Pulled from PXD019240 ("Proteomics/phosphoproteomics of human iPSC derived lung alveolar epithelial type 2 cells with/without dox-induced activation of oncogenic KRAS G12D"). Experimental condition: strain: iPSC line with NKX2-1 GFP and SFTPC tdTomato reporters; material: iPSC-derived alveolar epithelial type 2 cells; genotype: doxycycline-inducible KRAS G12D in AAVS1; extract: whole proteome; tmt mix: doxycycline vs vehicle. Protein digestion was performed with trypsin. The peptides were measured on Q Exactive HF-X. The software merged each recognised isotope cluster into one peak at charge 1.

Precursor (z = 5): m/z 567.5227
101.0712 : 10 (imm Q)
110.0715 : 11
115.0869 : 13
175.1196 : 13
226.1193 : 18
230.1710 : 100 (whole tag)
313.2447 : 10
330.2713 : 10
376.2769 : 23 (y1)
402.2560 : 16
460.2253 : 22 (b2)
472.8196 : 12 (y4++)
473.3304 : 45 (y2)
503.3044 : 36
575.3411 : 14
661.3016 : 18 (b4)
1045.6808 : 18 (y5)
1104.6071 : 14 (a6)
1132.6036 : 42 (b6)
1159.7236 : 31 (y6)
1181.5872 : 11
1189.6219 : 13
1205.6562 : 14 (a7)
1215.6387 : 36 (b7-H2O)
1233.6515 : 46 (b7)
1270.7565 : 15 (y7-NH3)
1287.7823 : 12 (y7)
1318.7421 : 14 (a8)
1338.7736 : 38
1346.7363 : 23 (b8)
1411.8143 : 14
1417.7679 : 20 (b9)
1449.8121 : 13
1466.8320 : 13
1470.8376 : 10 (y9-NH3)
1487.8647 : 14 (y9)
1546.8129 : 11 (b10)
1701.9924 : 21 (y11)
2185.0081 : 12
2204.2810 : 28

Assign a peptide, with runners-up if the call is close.
1) [+229.1629]-DDSNNK[+229.1629]TLAEQNTK[+229.1629]NPK[+229.1629] [99%]